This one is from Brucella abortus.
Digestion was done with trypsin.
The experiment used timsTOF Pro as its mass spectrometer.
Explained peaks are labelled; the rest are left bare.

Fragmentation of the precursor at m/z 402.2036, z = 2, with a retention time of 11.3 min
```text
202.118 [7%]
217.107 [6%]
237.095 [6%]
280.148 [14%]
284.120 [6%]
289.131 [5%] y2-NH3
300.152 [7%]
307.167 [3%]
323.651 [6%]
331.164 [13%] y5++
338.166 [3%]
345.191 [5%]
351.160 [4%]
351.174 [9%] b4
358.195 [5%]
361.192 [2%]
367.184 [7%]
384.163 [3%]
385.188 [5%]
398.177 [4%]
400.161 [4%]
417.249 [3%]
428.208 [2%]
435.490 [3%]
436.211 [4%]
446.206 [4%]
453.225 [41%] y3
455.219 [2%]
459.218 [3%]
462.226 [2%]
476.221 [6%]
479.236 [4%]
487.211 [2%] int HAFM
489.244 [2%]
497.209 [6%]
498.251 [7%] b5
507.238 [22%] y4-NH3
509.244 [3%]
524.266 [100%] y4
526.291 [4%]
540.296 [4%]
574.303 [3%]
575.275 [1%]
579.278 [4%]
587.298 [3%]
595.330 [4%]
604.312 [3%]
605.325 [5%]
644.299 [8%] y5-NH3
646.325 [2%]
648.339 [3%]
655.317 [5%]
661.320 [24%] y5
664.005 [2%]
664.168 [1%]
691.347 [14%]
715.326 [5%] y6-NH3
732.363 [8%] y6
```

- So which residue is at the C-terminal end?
  Arginine [R].

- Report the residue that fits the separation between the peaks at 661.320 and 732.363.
  They sit 71.043 apart, and that matches alanine (A) (residue mass 71.037).

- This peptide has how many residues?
  Its length is 7 residues.

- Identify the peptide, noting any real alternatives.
  AAHAFMR [99%]

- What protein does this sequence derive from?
  Triosephosphate isomerase (tpiA, Q57D01), residues 187 to 193.